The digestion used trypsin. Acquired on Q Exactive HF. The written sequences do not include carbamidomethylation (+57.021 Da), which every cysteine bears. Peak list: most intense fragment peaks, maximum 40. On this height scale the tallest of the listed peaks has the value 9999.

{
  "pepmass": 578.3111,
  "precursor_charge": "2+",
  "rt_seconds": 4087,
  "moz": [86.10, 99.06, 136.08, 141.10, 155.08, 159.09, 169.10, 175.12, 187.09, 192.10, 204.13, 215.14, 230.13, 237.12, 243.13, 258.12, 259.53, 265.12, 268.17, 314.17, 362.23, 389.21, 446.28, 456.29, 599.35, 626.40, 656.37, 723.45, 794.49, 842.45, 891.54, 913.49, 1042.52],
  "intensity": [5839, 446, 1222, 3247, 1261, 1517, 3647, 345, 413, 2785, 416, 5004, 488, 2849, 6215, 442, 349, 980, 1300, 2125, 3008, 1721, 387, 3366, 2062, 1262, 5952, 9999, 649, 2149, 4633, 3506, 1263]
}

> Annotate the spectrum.
204.13,y2
389.21,y4
599.35,y6
656.37,y7
842.45,y8
913.49,y9
1042.52,y10
243.13,b2
314.17,b3
215.14,a2
155.08,int GP
230.13,int AW-CO
258.12,int AW
268.17,int GPL
86.10,imm. L/I
159.09,imm. W

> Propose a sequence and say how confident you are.
IEAWGPLGQGK (prob. 99%)
Apparently also in the isolation window: YTPAPGLPALR [z=2] - y1 175.12, b2 265.12, y4 456.29, y6 626.40, y7 723.45, y8 794.49, y9 891.54